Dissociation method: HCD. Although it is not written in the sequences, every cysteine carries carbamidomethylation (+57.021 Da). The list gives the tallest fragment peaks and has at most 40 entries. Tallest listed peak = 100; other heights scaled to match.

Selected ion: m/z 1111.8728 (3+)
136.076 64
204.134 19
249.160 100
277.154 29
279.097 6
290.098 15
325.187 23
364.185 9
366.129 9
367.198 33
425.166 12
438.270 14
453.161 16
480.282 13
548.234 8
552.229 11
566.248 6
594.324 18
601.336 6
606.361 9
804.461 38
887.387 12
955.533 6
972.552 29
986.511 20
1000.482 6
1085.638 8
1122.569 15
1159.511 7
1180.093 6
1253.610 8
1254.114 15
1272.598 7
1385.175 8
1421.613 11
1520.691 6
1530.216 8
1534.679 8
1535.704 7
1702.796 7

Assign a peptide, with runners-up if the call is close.
YISSDYVFDGTNPPYREEDIPAPLNLYGK - 0.99

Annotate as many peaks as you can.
{"immonium Y": 136.076, "y2+": 204.134, "a2+": 249.160, "b2+": 277.154, "int DY": 279.097, "int SSD": 290.098, "int PLN": 325.187, "b3+": 364.185, "int SDY": 366.129, "y3+": 367.198, "int PLNL": 438.270, "int SSDY": 453.161, "y4+": 480.282, "b5-H2O+": 548.234, "b5+": 566.248, "y5+": 594.324, "int PLNLY": 601.336, "int PAPLNL": 606.361, "y7+": 804.461, "y9-NH3+": 955.533, "y9+": 972.552, "y17++": 986.511, "y10+": 1085.638, "y20++": 1122.569, "y22++": 1253.610, "y22++ 13C": 1254.114}

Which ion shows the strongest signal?
The m/z 249.160 peak is a2+, meaning the first 2 residues (YI), charge 1+, minus CO.